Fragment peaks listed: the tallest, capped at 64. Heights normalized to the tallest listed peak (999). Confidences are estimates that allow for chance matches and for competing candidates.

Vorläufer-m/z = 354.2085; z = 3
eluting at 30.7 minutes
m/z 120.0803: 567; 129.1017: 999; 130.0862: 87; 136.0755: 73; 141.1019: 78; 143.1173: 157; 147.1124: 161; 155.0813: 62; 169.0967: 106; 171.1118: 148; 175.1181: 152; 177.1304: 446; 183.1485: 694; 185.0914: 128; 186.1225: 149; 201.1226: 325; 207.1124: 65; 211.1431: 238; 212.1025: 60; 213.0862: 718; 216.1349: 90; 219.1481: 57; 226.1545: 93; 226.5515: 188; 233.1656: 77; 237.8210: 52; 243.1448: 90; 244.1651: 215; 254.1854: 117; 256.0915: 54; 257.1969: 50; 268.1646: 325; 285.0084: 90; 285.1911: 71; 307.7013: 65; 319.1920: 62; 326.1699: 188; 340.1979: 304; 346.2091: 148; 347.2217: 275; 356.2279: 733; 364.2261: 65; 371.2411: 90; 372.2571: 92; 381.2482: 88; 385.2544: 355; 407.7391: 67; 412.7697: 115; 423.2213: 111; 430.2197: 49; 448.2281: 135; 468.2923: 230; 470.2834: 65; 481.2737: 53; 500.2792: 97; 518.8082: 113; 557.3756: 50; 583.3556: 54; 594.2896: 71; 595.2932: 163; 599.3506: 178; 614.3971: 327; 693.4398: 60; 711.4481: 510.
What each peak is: 175.1181 y1 +R, 385.2544 y3 +PI, 500.2792 y4 +D, 599.3506 y5 +V, 364.2261 y6^2+ +K, 407.7391 y7^2+ +S, 481.2737 y8^2+ +F, 219.1481 a2, 120.0803 immonium F
Best hit: VFSKVDPIR
Confidence: probable, 90%
Modified residues: none
Molecular formula: C49H81N13O13
Error: -3.8 ppm
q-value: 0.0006
Taxon: Fervidobacterium pennivorans

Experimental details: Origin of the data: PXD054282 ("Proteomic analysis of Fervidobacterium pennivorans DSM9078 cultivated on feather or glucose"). Origin (species): Fervidobacterium pennivorans DSM 9078. Sample conditions: strain: DSM 9078; genome: CP003260. The protease here was trypsin. MS instrument: Orbitrap Exploris 480.